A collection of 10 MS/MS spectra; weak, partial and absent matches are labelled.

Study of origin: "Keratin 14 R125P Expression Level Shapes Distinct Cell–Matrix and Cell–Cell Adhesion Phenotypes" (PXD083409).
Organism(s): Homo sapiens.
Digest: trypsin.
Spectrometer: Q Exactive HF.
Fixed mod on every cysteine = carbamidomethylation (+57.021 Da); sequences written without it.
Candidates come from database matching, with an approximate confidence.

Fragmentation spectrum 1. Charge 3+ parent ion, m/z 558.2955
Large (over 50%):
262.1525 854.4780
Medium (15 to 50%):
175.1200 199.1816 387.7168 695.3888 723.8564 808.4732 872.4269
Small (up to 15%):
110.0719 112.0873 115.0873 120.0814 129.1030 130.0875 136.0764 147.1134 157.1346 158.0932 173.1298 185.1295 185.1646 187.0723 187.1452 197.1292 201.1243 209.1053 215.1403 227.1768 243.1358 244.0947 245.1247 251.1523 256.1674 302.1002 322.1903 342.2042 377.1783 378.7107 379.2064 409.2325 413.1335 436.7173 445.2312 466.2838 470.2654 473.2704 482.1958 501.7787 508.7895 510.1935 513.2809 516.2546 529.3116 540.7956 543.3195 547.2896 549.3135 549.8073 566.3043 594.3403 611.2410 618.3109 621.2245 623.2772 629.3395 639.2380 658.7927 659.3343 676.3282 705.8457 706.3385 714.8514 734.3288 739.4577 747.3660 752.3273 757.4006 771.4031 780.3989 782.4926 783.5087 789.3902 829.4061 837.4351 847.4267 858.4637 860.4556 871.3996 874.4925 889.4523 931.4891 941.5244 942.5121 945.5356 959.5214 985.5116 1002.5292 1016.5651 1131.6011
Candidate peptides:
  LLEGEDAHLTQYK[+27.9949]K, 55%
  LLEGEDAHLT[+27.9949]QYKK, 35%
Assigned peaks, assuming the first: imm H at 110.07; y(1)-H2O at 129.10; y(1)-NH3 at 130.09; imm Y at 136.08; y(1) at 147.11; a(2) at 199.18; b(2) at 227.18; internal GED at 302.10; internal AHL at 322.19; y(7) 2+ at 473.27; y(8) 2+ at 508.79; y(9) 2+ at 566.30; y(4) at 594.34; y(11) 2+ at 659.33; y(5) at 695.39; y(12)-H2O 2+ at 714.85; y(12) 2+ at 723.86; y(13)-H2O 2+ at 771.40; y(13) 2+ at 780.40; y(6) at 808.47; y(7) at 945.54; y(8) at 1016.57; y(9) at 1131.60

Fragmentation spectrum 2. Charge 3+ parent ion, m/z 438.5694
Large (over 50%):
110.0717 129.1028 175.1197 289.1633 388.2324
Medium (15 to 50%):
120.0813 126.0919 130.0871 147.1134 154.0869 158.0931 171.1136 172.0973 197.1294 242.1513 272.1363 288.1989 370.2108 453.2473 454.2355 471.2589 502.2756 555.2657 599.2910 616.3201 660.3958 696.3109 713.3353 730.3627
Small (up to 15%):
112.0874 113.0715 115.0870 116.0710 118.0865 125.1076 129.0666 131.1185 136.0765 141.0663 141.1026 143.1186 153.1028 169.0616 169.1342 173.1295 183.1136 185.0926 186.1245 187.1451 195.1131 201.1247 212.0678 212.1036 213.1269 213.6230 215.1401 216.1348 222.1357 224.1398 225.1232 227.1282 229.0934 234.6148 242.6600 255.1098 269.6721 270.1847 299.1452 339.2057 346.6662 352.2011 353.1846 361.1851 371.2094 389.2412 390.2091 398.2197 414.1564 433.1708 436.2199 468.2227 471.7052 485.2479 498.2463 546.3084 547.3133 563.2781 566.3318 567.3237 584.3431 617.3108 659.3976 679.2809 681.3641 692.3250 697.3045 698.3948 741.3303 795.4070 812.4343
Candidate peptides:
  [+42.0106]-KAQTLNNNVNR, 90%
PTMs: acetylation on the N-terminus
Monoisotopic mass: 1312.6848 Da
Assigned peaks: imm R-NH3 at 112.09; a(1) at 143.12; y(1)-NH3 at 158.09; b(1) at 171.11; y(1) at 175.12; internal TL-CO at 187.15; internal TL-H2O at 197.13; internal TL at 215.14; b(2)-H2O at 224.14; b(2)-NH3 at 225.12; b(4)-H2O 2+ at 227.13; internal NN at 229.09; b(2) at 242.15; y(2)-NH3 at 272.14; y(2) at 289.16; b(3)-H2O at 352.20; b(3)-NH3 at 353.18; b(3) at 370.21; y(3)-NH3 at 371.21; y(3) at 388.23; b(4)-H2O at 453.25; b(4)-NH3 at 454.24; b(4) at 471.26; y(4)-NH3 at 485.25; y(4) at 502.28; b(5)-H2O at 566.33; b(5) at 584.34; y(5)-NH3 at 599.29; y(5) at 616.32; b(6)-NH3 at 681.36; y(6)-NH3 at 713.34; y(6) at 730.36; b(7)-NH3 at 795.41; b(7) at 812.43

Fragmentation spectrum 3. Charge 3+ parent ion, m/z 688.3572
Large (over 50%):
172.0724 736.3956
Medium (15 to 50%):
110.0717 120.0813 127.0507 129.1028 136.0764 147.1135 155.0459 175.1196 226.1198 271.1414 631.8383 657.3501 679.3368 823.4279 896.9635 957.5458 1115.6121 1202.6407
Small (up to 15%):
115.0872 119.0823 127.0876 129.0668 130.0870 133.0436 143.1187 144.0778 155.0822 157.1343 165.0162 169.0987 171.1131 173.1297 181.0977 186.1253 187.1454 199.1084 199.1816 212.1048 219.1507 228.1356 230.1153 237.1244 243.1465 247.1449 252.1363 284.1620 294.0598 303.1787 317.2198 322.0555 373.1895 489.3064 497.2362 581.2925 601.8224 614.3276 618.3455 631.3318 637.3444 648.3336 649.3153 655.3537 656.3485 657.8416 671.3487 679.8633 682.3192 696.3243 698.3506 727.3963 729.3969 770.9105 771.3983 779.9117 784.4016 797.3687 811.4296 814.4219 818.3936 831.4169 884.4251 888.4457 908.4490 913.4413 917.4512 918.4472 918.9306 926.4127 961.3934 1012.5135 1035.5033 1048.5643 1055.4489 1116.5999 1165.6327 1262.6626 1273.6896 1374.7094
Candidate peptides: no peptide assigned

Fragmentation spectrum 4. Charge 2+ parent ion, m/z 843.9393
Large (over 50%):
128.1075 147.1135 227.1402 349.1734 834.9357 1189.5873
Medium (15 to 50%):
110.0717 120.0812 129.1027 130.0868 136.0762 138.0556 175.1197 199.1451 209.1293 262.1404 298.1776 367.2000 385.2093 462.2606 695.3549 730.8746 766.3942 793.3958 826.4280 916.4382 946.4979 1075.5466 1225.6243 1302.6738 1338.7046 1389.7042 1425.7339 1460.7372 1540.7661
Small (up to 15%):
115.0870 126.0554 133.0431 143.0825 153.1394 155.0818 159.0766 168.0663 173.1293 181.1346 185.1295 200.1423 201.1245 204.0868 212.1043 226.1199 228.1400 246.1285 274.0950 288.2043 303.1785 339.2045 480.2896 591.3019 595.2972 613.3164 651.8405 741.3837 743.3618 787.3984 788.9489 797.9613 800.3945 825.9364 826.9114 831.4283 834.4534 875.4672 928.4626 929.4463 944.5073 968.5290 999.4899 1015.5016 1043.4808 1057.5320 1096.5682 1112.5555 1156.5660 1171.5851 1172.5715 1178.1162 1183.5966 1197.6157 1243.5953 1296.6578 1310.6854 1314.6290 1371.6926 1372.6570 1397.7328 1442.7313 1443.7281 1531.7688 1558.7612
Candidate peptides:
  [+42.0106]-LAASLNEARQELSDK, 80%
Assigned peaks: internal AA-CO at 115.09; a(1) at 128.11; y(1)-H2O at 129.10; y(1)-NH3 at 130.09; internal AA at 143.08; y(1) at 147.11; internal AS at 159.08; internal SL-CO at 173.13; a(2) at 199.15; internal SL at 201.12; b(2)-H2O at 209.13; b(2) at 227.14; y(2) at 262.14; b(3) at 298.18; y(3) at 349.17; b(4)-H2O at 367.20; b(4) at 385.21; y(4) at 462.26; b(5)-H2O at 480.29; y(5) at 591.30; y(10) 2+ at 595.30; b(11) 2+ at 613.32; y(11) 2+ at 651.84; y(12) 2+ at 695.35; y(13) 2+ at 730.87; b(7) at 741.38; y(14) 2+ at 766.39; p-H2O 2+ at 834.94; y(7) at 875.47; y(8) at 946.50; b(9) at 968.53; y(9)-H2O at 1057.53; y(9) at 1075.55; y(10)-H2O at 1171.59; y(10)-NH3 at 1172.57; y(10) at 1189.59; b(11) at 1225.62; y(11) at 1302.67; b(12) at 1338.70; y(12)-H2O at 1371.69; y(12) at 1389.70; b(13) at 1425.73; y(13)-H2O at 1442.73; y(13)-NH3 at 1443.73; y(13) at 1460.74; y(14) at 1531.77; b(14) at 1540.77

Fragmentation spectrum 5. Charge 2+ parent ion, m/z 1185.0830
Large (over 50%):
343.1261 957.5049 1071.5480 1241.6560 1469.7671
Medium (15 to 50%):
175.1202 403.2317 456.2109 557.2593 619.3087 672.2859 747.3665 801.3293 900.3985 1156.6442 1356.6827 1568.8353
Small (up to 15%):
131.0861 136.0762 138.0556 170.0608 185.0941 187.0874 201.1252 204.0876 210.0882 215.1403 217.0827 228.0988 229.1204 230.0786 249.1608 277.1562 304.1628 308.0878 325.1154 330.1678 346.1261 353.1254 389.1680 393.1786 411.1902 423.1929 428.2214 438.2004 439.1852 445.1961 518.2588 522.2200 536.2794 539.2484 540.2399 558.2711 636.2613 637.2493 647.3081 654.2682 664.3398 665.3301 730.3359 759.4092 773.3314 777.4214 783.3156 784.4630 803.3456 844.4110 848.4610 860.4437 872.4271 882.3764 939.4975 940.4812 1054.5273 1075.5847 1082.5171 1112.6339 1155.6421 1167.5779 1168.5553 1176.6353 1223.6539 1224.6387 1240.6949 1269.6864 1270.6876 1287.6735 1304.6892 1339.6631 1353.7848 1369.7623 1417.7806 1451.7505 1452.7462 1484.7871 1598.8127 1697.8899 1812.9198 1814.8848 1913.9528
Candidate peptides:
  [+42.0106]-ANDITDEVLDGLNPIQTDVER, 80%
Assigned peaks: y(1) at 175.12; internal DI-CO at 201.13; b(2)-H2O at 210.09; internal IT at 215.14; internal TD at 217.08; b(2) at 228.10; internal DI at 229.12; internal ND at 230.08; y(2) at 304.16; b(3)-H2O at 325.12; internal DIT at 330.17; b(3) at 343.13; internal TDE at 346.13; y(3) at 403.23; b(4)-H2O at 438.20; b(4)-NH3 at 439.19; internal DITD at 445.20; b(4) at 456.21; y(4) at 518.26; b(5)-H2O at 539.25; b(5) at 557.26; y(5) at 619.31; b(6) at 672.29; y(6)-NH3 at 730.34; y(6) at 747.37; a(7) at 773.33; b(7)-H2O at 783.32; b(7) at 801.33; y(7) at 860.44; b(8) at 900.40; y(8)-H2O at 939.50; y(8)-NH3 at 940.48; y(8) at 957.50; y(9)-NH3 at 1054.53; y(9) at 1071.55; y(11)-H2O at 1223.65; y(11)-NH3 at 1224.64; y(11) at 1241.66; y(12)-NH3 at 1339.66; y(12) at 1356.68; y(13)-H2O at 1451.75; y(13)-NH3 at 1452.75; y(13) at 1469.77; y(14) at 1568.84; y(15) at 1697.89; y(16) at 1812.92; y(17) at 1913.95

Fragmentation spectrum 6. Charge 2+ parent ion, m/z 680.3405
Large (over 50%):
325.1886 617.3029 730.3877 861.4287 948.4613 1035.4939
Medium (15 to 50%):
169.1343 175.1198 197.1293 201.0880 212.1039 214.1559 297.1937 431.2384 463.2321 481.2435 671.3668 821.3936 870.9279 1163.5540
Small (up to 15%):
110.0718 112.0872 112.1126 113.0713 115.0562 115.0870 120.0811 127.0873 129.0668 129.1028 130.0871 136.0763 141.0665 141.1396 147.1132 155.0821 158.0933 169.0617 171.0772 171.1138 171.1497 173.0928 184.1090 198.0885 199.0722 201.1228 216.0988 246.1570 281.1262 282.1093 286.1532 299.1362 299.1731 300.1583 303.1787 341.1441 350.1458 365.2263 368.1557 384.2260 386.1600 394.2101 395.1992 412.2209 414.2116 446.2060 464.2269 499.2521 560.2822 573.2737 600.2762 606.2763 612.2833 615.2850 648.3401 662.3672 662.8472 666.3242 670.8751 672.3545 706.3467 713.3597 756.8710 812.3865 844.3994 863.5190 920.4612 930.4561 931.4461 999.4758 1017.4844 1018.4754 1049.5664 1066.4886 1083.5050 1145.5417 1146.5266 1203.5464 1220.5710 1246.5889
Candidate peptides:
  [+26.0157]-LGQSSMLGEQGAR, 90%
PTMs: an acetaldehyde adduct on the N-terminus
Monoisotopic mass: 1358.6612 Da
Assigned peaks: imm R-NH3 at 112.09; a(1) at 112.11; internal GA at 129.07; y(1)-NH3 at 158.09; a(2) at 169.13; internal LG at 171.11; y(1) at 175.12; b(2) at 197.13; internal QS-H2O at 198.09; internal QS at 216.10; y(2) at 246.16; y(3)-NH3 at 286.15; a(3) at 297.19; internal LGE at 300.16; y(3) at 303.18; b(3) at 325.19; a(4) at 384.23; b(4)-H2O at 394.21; b(4) at 412.22; y(4)-NH3 at 414.21; y(4) at 431.24; b(5)-H2O at 481.24; b(5) at 499.25; y(5) at 560.28; y(11)-H2O 2+ at 573.27; y(6)-NH3 at 600.28; b(6)-H2O at 612.28; y(6) at 617.30; y(7)-NH3 at 713.36; y(7) at 730.39; y(8)-NH3 at 844.40; y(8) at 861.43; y(9)-H2O at 930.46; y(9) at 948.46; y(10)-H2O at 1017.48; y(10)-NH3 at 1018.48; y(10) at 1035.49; y(11)-H2O at 1145.54; y(11)-NH3 at 1146.53; y(11) at 1163.55; y(12)-NH3 at 1203.55; y(12) at 1220.57

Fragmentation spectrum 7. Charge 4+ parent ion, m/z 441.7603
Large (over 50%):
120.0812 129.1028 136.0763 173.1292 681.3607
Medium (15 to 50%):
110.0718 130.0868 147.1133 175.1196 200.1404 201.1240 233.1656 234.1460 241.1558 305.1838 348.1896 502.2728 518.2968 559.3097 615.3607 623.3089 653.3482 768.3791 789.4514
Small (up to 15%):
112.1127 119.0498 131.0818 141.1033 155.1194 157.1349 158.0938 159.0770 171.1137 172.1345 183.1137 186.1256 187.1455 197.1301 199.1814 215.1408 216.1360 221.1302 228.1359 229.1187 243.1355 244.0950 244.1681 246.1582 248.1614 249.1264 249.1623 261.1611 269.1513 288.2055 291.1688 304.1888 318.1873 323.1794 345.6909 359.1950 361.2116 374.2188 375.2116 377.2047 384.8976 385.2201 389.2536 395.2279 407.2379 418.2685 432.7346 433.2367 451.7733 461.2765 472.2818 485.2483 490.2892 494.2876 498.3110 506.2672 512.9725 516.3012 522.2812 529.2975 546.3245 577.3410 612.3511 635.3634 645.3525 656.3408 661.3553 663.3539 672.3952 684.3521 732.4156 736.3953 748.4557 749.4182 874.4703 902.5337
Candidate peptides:
  N[+0.9840]LLRNHIIKDQLASK, 55%
  NLLRN[+0.9840]HIIKDQLASK, 40%
Assigned peaks, assuming the first: imm H at 110.07; y(1)-H2O at 129.10; y(1)-NH3 at 130.09; y(1) at 147.11; a(2) at 201.12; y(2)-H2O at 216.14; b(2) at 229.12; y(2) at 234.15; y(3) at 305.18; b(6) 2+ at 375.21; y(10) 3+ at 384.90; y(7) 2+ at 395.23; y(4) at 418.27; y(8) 2+ at 451.77; b(4) at 498.31; y(5)-NH3 at 529.30; y(5) at 546.32; b(5) at 612.35; y(6) at 661.36; b(6) at 749.42; y(7) at 789.45; y(8) at 902.53

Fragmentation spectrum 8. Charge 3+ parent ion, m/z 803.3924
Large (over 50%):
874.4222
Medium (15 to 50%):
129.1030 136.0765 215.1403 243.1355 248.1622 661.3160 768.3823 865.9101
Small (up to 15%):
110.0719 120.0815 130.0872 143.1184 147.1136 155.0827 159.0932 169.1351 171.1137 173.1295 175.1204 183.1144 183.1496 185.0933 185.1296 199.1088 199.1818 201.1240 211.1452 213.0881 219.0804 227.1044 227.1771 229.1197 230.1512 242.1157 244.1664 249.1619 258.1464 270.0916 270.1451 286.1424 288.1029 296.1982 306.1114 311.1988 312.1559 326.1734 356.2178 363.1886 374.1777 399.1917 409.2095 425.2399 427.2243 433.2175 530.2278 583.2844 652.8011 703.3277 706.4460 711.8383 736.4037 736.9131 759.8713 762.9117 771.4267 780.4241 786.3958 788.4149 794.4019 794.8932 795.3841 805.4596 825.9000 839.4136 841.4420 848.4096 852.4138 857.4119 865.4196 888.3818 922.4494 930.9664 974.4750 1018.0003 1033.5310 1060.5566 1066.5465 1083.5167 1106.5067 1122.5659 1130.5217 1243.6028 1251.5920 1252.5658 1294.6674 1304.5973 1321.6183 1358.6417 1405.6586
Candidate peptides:
  LEMSSLPDLTPTFNKLCGNS[+27.9949]R, 35%
  LEMSSLPDLTPT[+27.9949]FNKLCGNSR, 30%
Assigned peaks, assuming the first: imm F at 120.08; internal TP-CO at 171.11; internal SL-CO at 173.13; y(1) at 175.12; internal SL-H2O at 183.11; internal LP-CO at 183.15; internal PD-CO at 185.09; internal TP at 199.11; internal SL at 201.12; internal LP at 211.15; internal PD at 213.09; a(2) at 215.14; internal MS at 219.08; internal DL at 229.12; b(2) at 243.14; internal MSS-H2O at 288.10; internal MSS at 306.11; b(3) at 374.18; b(5)-H2O at 530.23; y(11)-NH3 2+ at 652.80; b(6) at 661.32; y(12)-NH3 2+ at 703.33; y(12) 2+ at 711.84; y(13)-NH3 2+ at 759.87; y(13) 2+ at 768.38; y(14) 2+ at 825.90; y(15)-H2O 2+ at 865.42; y(15)-NH3 2+ at 865.91; y(15) 2+ at 874.42; y(16)-NH3 2+ at 922.45; y(16) 2+ at 930.97; b(17) 2+ at 974.48; y(18) 2+ at 1018.00; y(19) 2+ at 1083.52; y(9)-NH3 at 1106.51; y(11)-NH3 at 1304.60; y(11) at 1321.62; y(12)-NH3 at 1405.66

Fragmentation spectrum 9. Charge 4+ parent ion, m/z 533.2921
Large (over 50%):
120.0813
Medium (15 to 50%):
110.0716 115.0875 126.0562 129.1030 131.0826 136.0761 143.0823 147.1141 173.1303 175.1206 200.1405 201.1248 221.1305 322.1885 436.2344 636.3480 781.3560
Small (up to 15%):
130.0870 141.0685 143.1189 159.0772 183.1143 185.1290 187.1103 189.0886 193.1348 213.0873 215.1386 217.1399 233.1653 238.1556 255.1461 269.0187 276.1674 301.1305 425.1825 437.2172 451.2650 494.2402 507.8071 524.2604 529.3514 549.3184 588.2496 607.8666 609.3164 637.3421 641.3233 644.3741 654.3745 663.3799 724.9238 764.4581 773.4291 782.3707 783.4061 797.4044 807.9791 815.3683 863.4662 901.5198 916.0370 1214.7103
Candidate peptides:
  AASASESALQTVIKEDLP[+15.9949]RK, 40%
Assigned peaks: a(2) at 115.09; y(1)-H2O at 129.10; y(1)-NH3 at 130.09; b(2) at 143.08; y(1) at 147.11; y(7) 2+ at 451.27; y(8) 2+ at 507.81; y(4) at 529.35; y(10) 2+ at 607.87; y(5) at 644.37; y(11)-NH3 2+ at 663.38; y(6) at 773.43; y(7) at 901.52; y(10) at 1214.71

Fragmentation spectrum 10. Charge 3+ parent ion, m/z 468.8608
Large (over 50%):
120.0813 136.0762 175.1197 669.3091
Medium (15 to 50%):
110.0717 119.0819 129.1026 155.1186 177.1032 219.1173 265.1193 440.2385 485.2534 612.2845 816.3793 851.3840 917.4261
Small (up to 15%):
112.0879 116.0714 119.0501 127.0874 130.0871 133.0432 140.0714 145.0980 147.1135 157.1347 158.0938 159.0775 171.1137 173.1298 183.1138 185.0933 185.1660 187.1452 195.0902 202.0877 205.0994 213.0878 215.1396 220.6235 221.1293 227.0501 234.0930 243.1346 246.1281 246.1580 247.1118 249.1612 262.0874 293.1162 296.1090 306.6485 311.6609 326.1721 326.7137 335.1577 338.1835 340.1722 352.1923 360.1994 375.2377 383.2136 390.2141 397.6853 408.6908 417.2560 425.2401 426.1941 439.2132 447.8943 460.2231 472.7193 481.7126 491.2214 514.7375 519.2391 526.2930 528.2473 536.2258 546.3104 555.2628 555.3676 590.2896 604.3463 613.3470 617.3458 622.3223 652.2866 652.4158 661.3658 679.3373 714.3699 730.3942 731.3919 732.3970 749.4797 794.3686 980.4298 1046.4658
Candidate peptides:
  TCYEGN[+0.9840]GHFYR, 99%
PTMs: deamidation on N6
Monoisotopic mass: 1403.5564 Da
Assigned peaks: imm H at 110.07; imm R-NH3 at 112.09; imm F at 120.08; imm C(cam) at 133.04; imm Y at 136.08; y(1)-NH3 at 158.09; y(1) at 175.12; a(2) at 234.09; y(3) 2+ at 243.13; b(2) at 262.09; y(4) 2+ at 311.66; y(2) at 338.18; y(5) 2+ at 340.17; y(6) 2+ at 397.69; y(7) 2+ at 426.19; y(8)-H2O 2+ at 481.71; y(3) at 485.25; y(5) at 679.34; y(6) at 794.37; y(7) at 851.38; y(8) at 980.43